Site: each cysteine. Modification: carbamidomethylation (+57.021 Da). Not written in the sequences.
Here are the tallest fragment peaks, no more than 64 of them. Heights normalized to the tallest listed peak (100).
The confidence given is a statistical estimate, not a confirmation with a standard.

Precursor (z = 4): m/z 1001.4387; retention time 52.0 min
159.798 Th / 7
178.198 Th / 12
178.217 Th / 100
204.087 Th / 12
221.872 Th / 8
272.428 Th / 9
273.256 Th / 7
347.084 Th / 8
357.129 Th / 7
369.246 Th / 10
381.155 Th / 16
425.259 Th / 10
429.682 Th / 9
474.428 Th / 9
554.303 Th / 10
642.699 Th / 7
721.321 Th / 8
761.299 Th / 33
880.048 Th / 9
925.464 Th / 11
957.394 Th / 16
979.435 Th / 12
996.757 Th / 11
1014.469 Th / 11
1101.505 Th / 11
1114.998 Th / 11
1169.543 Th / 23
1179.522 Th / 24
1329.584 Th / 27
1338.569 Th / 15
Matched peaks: 425.259 [y3] | 554.303 [y4] | 925.464 [y7] | 1169.543 [y9] | 1329.584 [y10] | 761.299 [b6] | 381.155 [b6 2+] | 429.682 [b7 2+] | 1114.998 [b21 2+] | 1179.522 [b22 2+] | 1338.569 [y22-NH3 2+]
Suggested sequence: SRECNNPPPSGGGRTCIGETTESTQCEDEELEHLR
Posterior probability: 90%
Modifications: only the fixed ones
Calculated monoisotopic mass: 4001.7174 Da
Precursor error: +2.1 ppm
Share of listed intensity explained: 41%
Cleavages seen: 9 of 34
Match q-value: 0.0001
Measured neutral mass: 4001.726 Da
Stretches of unproven order: S1-N6, P8-T21, S23-Q25, E27-D28, E29-L31, H33-R35

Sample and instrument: Species sampled: Macaca mulatta. High Select depletion of abundant plasma proteins, detergent-cocktail extraction, precipitation and on-pellet trypsin digestion (SEPOD); nano-LC on 65 cm CSH C18 column, 180 min gradient, Orbitrap Fusion Lumos DDA, 240k MS1, HCD MS2 in Orbitrap. Peptides were produced with trypsin as the protease. Precursors were fragmented using HCD; instrument: Orbitrap Fusion Lumos.